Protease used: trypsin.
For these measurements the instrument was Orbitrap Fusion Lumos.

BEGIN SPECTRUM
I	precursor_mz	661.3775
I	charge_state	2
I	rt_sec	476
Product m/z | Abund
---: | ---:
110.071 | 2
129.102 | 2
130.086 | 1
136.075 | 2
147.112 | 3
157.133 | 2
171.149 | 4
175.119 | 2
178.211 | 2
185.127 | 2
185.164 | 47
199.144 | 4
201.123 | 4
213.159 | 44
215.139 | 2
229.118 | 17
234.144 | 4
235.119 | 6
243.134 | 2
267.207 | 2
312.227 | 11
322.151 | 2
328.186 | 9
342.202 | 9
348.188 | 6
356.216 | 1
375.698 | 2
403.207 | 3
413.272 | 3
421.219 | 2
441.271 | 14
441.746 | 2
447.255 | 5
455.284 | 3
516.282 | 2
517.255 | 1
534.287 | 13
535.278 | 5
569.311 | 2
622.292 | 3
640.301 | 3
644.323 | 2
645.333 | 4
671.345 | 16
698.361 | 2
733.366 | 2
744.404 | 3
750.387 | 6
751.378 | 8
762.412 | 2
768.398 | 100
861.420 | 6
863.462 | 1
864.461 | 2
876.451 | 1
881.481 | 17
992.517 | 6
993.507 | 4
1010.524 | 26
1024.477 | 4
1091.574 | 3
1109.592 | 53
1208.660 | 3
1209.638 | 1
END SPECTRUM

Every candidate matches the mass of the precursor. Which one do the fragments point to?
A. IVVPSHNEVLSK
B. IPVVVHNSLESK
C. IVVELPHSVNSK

Answer: C
For the b and y ions, the match counts are 8 for A, 3 for B and 14 for C.

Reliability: 99%
Fragment ions:
110.071  Imm-H
129.102  y1-H2O+
130.086  y1-NH3+
147.112  y1+
171.149  internal VV-CO
185.164  a2+
199.144  internal VV
201.123  internal VE-CO
213.159  b2+
215.139  internal EL-CO
229.118  internal VE
234.144  y2+
235.119  internal PH
243.134  internal EL
312.227  b3+
322.151  internal PHS
328.186  internal VVE
342.202  internal VEL
348.188  y3+
375.698  y7-H2O++
413.272  a4+
421.219  internal PHSV
441.271  b4+
447.255  y4+
517.255  y5-NH3+
534.287  y5+
622.292  internal PHSVNS
671.345  y6+
750.387  y7-H2O+
751.378  y7-NH3+
768.398  y7+
864.461  y8-NH3+
881.481  y8+
992.517  y9-H2O+
993.507  y9-NH3+
1010.524  y9+
1091.574  y10-H2O+
1109.592  y10+
1208.660  y11+